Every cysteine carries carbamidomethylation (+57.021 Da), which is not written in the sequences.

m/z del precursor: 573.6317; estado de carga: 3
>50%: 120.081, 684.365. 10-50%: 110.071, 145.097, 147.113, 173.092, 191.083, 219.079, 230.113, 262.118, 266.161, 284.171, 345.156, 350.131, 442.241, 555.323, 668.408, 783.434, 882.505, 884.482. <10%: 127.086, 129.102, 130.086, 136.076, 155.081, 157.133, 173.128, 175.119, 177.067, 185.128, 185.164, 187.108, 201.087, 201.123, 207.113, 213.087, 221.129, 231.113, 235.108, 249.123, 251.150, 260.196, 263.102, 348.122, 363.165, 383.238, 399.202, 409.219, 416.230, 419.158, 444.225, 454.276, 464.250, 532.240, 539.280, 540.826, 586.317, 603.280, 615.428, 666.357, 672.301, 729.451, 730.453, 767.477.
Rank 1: M[Oxidation]AEALASFDVLTAVHK, 0.99
Formula: C76H123N19O24S; Error: +1.4 ppm; Share of listed intensity explained: 57%; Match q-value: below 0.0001; Measured neutral mass: 1717.873 Da
Peaks accounted for: 147.113 = y1, 284.171 = y2, 383.238 = y3, 454.276 = y4, 555.323 = y5, 668.408 = y6, 767.477 = y7, 882.505 = y8, 219.079 = b2, 348.122 = b3, 419.158 = b4, 532.240 = b5, 603.280 = b6, 129.102 = y1-H2O, 130.086 = y1-NH3, 266.161 = y2-H2O, 155.081 = b2-CH4SO, 539.280 = b6-CH4SO, 672.301 = b7-H2O, 191.083 = a2, 145.097 = TA-CO internal, 157.133 = AL-CO internal, 173.092 = TA internal, 185.128 = AL internal, 201.087 = AE internal, 207.113 = SF-CO internal, 235.108 = SF internal, 263.102 = FD internal, 350.131 = SFD internal, 409.219 = TAVH internal, 110.071 = Imm-H, 120.081 = Imm-F

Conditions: The proteins had been digested by trypsin. Fragmentation: HCD; instrument: Q Exactive.